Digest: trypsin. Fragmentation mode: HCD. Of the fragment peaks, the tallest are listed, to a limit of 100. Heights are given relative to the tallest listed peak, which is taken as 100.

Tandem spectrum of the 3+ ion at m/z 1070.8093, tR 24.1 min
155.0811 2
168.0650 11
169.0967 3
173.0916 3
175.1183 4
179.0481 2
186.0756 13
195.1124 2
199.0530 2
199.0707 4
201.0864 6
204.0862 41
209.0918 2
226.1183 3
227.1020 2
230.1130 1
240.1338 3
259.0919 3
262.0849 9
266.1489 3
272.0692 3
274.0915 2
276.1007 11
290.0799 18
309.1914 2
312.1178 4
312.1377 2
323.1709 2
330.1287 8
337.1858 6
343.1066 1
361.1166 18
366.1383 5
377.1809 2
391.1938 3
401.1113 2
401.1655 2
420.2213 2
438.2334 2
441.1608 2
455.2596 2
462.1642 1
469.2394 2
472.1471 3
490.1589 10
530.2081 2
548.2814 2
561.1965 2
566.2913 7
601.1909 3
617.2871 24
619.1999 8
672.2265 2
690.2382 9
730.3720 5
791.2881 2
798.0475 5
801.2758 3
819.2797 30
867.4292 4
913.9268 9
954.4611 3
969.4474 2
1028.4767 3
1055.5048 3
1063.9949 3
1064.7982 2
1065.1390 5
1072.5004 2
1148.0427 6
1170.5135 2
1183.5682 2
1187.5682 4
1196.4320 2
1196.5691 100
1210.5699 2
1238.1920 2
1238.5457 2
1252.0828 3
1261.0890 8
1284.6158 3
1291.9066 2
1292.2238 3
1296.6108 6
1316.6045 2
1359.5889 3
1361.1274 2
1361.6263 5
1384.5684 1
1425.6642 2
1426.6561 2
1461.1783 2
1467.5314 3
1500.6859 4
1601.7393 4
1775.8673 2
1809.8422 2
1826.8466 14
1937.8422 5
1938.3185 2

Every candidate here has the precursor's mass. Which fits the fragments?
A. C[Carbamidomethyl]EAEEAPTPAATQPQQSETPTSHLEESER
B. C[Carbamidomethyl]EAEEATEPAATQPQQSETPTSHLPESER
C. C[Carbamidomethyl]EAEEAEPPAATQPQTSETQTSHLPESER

Answer: C

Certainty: confident
Fragment ions: int AT-H2O at 155.0811, int PA at 169.0967, int AT at 173.0916, y(1) at 175.1183, int PP at 195.1124, int EA at 201.0864, int EP-H2O at 209.0918, int QP at 226.1183, int EP at 227.1020, int TQ at 230.1130, int PAA at 240.1338, int EE at 259.0919, a(2) at 262.0849, int PPA at 266.1489, b(2)-H2O at 272.0692, b(2) at 290.0799, int EAE-H2O at 312.1178, int EAE at 330.1287, int PPAA at 337.1858, b(3)-H2O at 343.1066, b(3) at 361.1166, y(3) at 391.1938, int AEEA at 401.1655, int PPAAT at 438.2334, a(4) at 462.1642, int PAATQ at 469.2394, b(4)-H2O at 472.1471, b(4) at 490.1589, int PPAATQ at 566.2913, b(5)-H2O at 601.1909, y(5) at 617.2871, b(5) at 619.1999, b(6)-H2O at 672.2265, b(6) at 690.2382, y(6) at 730.3720, a(7) at 791.2881, b(7)-H2O at 801.2758, b(7) at 819.2797, y(7) at 867.4292, y(16)²⁺ at 913.9268, y(8) at 954.4611, y(17)-NH3²⁺ at 969.4474, y(18)²⁺ at 1028.4767, y(9) at 1055.5048, y(19)²⁺ at 1063.9949, precursor-H2O³⁺ at 1064.7982, precursor-NH3³⁺ at 1065.1390, y(21)²⁺ at 1148.0427, y(10) at 1183.5682, y(22)-H2O²⁺ at 1187.5682, y(22)²⁺ at 1196.5691, y(23)-H2O²⁺ at 1252.0828, y(23)²⁺ at 1261.0890, y(11) at 1284.6158, y(24)²⁺ at 1296.6108, y(25)²⁺ at 1361.1274, b(13) at 1384.5684, y(27)²⁺ at 1461.1783, y(13) at 1500.6859, y(14) at 1601.7393, y(16) at 1826.8466